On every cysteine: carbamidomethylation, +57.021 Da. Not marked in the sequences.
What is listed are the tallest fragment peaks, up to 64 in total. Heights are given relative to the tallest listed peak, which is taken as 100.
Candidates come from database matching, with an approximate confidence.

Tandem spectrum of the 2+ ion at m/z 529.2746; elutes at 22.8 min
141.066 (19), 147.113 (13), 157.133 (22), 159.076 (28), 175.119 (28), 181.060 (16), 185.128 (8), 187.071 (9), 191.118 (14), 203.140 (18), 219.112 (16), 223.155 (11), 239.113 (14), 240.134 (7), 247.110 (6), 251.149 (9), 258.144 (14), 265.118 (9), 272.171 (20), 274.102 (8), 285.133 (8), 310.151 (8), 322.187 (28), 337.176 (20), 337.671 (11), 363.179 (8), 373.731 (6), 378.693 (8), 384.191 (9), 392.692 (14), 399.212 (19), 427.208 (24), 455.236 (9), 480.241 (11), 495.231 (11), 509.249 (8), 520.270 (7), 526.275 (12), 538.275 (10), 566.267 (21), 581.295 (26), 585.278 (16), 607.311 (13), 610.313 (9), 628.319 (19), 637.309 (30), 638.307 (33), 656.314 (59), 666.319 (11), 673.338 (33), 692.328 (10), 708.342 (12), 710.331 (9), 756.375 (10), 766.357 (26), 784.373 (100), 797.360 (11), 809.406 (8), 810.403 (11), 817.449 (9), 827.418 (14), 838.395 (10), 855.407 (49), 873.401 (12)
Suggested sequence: FAAHTGAQAIA
Estimated confidence: near certain, 99%
Chemical formula: C47H72N14O14 | Monoisotopic mass: 1056.5352 Da | Error: -0.6 ppm | Intensity explained: 42% | Backbone bonds with an ion: 6 of 10 | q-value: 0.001 | Organism: Madurella mycetomatis | Neutral mass: 1056.535 Da
Peak labels: {"784.373": "b8", "656.314": "b7", "855.407": "b9", "638.307": "b7-H2O", "766.357": "b8-H2O", "427.208": "b4", "628.319": "a7", "399.212": "a4", "203.140": "y2", "585.278": "b6", "219.112": "b2", "191.118": "a2", "827.418": "a9", "392.692": "b8^2", "756.375": "a8", "310.151": "internal AHT", "185.128": "y2-H2O", "520.270": "precursor-H2O^2"}

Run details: The sample originates from Madurella mycetomatis. The sample: strain: MM55; material: mycelia; treatment: iron limitation; time: 7 days; medium: iron-deplete yeast nitrogen base with glucose and glutamine, pH 6.5; extract: SDS lysate, FASP tryptic digest. Cleaved with trypsin. Which instrument and fragmentation? Q Exactive and HCD.